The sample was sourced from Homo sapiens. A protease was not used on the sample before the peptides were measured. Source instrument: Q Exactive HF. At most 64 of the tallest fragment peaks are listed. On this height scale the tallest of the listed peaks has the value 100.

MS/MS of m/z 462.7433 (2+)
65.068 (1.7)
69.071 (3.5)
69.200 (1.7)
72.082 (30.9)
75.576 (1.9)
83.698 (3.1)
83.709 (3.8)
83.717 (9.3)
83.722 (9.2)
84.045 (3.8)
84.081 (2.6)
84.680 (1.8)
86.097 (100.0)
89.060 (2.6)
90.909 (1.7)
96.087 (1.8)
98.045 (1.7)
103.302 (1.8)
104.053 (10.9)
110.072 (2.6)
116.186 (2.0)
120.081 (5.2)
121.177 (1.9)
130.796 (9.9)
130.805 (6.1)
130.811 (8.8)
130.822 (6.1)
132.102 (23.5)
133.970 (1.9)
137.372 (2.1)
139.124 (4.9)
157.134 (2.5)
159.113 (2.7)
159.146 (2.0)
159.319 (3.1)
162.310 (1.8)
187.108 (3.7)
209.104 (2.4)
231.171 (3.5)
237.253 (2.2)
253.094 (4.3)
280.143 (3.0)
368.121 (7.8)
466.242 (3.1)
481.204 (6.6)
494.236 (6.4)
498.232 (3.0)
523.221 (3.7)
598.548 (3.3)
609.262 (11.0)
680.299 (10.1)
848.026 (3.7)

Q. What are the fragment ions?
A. 132.102 -> y1, 253.094 -> b2, 368.121 -> b3, 481.204 -> b4, 609.262 -> b5, 680.299 -> b6, 494.236 -> internal HDLQ, 84.045 -> imm(Q-NH3), 86.097 -> imm(L/I), 110.072 -> imm(H)

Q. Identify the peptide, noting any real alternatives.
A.
- DHDLQAIL [99%]

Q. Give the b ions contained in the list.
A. b2, b3, b4, b5 and b6.

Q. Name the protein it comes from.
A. ATP-dependent RNA helicase A (DHX9, Q08211), residues 375 to 382.

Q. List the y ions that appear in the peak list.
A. y1.